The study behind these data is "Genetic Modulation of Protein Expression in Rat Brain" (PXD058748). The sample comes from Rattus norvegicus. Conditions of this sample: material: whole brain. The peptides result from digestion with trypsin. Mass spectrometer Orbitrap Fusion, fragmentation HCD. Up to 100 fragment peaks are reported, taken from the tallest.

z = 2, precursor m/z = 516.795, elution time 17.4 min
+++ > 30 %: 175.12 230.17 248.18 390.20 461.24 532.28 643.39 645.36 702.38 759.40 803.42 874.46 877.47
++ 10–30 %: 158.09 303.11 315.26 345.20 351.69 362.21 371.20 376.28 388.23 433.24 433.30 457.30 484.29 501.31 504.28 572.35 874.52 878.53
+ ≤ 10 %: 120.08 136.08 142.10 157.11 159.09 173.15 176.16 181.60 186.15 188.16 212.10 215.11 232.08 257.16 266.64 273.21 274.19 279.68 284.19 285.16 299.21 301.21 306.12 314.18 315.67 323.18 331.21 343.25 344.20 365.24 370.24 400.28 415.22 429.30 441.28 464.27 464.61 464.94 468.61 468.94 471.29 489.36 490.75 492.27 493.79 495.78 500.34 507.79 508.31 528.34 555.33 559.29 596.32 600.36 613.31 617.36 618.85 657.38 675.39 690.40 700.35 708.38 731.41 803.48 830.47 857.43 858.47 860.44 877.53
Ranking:
#1 [TMT6plex]-C[Carbamidomethyl]AALGGVR - very high, 99%
Elemental formula: C40[13C]4H78N13[15N]O12S
Calculated monoisotopic mass: 1031.5749 Da
Share of listed intensity explained: 54%
Protein match: Tankyrase 1 binding protein 1 (Tnks1bp1, D3ZF26)
Taxon: Rattus norvegicus
Observed mass: 1031.575 Da
Order not shown by the fragments: none
Peaks accounted for:
175.12  y1
274.19  y2
331.21  y3
388.23  y4
501.31  y5
572.35  y6
643.39  y7
390.20  b1
461.24  b2
532.28  b3
645.36  b4
702.38  b5
759.40  b6
858.47  b7
157.11  y1-H2O
158.09  y1-NH3
257.16  y2-NH3
314.18  y3-NH3
371.20  y4-NH3
484.29  y5-NH3
555.33  y6-NH3
362.21  a1
433.24  a2
504.28  a3
617.36  a4
731.41  a6
830.47  a7
507.79  p-H2O²⁺
230.17  intact tag